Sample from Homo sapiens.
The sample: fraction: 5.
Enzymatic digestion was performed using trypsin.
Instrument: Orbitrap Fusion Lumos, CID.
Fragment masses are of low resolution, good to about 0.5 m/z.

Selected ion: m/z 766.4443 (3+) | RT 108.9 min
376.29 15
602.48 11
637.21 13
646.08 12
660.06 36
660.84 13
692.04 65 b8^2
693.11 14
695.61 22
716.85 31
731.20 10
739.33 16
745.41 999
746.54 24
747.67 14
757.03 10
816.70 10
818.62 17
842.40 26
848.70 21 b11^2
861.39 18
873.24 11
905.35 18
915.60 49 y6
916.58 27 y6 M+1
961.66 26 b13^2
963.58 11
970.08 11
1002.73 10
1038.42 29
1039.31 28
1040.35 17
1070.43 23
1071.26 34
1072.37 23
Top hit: (tmt)-AM(ox)EGIFMK(tmt)PSELLK(tmt) (moderate, 70%); (tmt)-AMEGIFM(ox)K(tmt)PSELLK(tmt) (very low, 20%)
Same sequence; the site is what is uncertain.
Source protein: Stromal cell-derived factor 2 (SDF2, Q99470)
Location: 190-203
Organism: Homo sapiens
Precursor neutral mass: 2296.311 Da